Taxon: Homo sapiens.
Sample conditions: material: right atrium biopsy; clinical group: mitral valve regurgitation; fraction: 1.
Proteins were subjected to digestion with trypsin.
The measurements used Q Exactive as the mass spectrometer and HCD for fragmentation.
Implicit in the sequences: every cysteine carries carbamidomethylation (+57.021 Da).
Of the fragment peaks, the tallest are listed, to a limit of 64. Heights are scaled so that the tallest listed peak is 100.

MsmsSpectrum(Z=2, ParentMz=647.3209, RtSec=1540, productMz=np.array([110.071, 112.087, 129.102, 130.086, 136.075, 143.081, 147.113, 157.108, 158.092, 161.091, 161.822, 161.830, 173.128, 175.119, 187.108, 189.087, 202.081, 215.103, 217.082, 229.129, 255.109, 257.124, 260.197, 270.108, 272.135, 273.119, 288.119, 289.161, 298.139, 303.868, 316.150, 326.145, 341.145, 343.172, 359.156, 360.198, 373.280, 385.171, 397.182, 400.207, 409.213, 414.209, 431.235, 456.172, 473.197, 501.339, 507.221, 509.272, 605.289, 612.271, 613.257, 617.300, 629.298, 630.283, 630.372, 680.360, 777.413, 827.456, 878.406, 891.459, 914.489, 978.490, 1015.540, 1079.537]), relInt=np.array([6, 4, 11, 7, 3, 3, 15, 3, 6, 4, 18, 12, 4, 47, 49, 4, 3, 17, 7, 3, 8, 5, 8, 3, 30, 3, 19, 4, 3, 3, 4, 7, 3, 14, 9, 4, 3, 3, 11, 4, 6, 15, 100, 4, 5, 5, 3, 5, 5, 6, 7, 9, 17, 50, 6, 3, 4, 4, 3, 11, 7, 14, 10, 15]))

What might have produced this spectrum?
#1 DVTSNM(ox)EQIIK, 99%

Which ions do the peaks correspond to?
- y1-18, 129.102
- y1-17, 130.086
- y1, 147.113
- a2, 187.108
- b2, 215.103
- y2, 260.197
- b3-18, 298.139
- b3, 316.150
- y3, 373.280
- b4-18, 385.171
- y4, 501.339
- y6, 777.413
- y7-64, 827.456
- y7, 891.459
- y8-64, 914.489
- y8, 978.490
- y9-64, 1015.540
- y9, 1079.537